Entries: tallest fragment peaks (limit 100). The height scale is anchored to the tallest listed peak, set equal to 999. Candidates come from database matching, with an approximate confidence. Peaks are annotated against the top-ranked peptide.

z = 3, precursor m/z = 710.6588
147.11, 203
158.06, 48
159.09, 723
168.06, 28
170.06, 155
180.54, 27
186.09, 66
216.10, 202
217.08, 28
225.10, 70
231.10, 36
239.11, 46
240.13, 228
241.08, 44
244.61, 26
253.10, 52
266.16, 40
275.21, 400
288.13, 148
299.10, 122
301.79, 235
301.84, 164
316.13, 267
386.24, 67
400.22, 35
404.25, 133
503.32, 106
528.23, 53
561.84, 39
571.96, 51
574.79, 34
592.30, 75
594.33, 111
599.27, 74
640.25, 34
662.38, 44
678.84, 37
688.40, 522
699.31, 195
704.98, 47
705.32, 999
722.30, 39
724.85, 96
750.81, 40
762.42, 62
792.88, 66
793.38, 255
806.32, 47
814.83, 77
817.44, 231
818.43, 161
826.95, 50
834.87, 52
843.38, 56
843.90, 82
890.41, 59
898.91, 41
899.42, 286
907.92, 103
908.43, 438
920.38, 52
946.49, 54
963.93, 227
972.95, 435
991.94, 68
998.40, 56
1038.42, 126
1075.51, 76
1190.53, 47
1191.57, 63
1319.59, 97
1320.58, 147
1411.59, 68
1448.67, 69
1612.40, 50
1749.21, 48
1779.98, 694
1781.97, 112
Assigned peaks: 147.11 (y1+); 275.21 (y2+); 404.25 (y3+); 503.32 (y4+); 688.40 (y6+); 817.44 (y7+); 946.49 (y8+); 1075.51 (y9+); 1319.59 (y11+); 792.88 (y13++); 907.92 (y15++); 316.13 (b2+); 528.23 (b8++); 386.24 (y3-H2O+); 400.22 (y7-H2O++); 898.91 (y15-H2O++); 899.42 (y15-NH3++); 963.93 (y16-NH3++); 1038.42 (b8-NH3+); 288.13 (a2+); 704.98 (precursor-NH3+++); 186.09 (internal GQ); 231.10 (internal ET); 239.11 (internal TH); 266.16 (internal HK); 159.09 (imm W); 1320.58 (y11+ iso1)
Top hit: WEETHKEDEEEGQVEKK
Estimated probability: 99%
Chemical formula: C90H136N24O36 | Calculated mass: 2128.9549 Da | Mass error: -0.2 ppm | Cleavages seen: 11 of 16 | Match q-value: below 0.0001 | From protein: Uncharacterized protein (SMACR_09191, A0A8S8ZWD1) | Location: 121-137 | Neutral mass: 2128.955 Da

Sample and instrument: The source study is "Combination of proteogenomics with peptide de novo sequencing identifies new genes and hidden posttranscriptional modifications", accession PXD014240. Derived from Sordaria macrospora. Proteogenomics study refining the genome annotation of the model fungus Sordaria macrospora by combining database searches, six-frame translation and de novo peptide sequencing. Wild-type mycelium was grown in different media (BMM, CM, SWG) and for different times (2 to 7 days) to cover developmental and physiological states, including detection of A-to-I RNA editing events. Proteolytic enzyme: trypsin.